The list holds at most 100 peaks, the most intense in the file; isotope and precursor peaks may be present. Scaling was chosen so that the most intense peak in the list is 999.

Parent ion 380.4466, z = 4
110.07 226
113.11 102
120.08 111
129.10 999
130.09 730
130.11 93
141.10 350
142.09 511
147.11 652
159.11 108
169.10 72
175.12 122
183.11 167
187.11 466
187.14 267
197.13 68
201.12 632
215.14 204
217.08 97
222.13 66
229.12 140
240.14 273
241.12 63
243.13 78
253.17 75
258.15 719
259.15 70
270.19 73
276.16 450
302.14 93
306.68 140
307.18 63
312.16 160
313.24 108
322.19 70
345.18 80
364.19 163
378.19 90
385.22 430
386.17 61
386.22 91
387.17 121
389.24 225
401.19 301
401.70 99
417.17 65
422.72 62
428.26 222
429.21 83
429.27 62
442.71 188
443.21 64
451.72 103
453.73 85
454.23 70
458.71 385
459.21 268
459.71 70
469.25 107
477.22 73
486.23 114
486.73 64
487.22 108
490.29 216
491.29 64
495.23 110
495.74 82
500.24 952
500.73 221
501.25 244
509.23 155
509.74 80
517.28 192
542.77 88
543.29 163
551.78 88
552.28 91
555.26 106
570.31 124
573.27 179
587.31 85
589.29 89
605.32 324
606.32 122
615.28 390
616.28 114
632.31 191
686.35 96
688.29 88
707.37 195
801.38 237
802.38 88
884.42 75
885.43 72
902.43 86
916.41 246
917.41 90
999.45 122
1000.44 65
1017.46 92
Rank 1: LDLRDDK[+58.0055]DTIEK
Probability: 75%
Observed mass: 1517.757 Da
Labelled peaks:
mz,ion
129.10,y1-H2O
130.09,y1-NH3
258.15,y2-H2O
147.11,y1
201.12,a2
276.16,y2
385.22,int(DLR)
605.32,y5
459.21,int(DTIE)
389.24,y3
490.29,y4
573.27,int(RDDK[+58.0055])
229.12,b2
606.32,y5 M+1
387.17,int(RDD)
130.11,y1-H2O M+1
386.22,int(DLR) M+1
589.29,y9²⁺
587.31,y5-H2O
453.73,y7²⁺
454.23,y7²⁺ M+1
417.17,int(DDK[+58.0055])
491.29,y4 M+1

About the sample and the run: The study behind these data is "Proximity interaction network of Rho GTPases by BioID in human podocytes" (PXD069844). The biological material was derived from Homo sapiens. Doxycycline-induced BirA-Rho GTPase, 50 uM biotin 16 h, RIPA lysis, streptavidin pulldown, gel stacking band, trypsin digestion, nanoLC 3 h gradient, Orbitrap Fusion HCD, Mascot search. The sample: material: immortalized podocytes, streptavidin pulldown; treatment: BioID bait Rac1; genotype: wild type. Enzyme: trypsin. The instrument in this experiment was Orbitrap Fusion.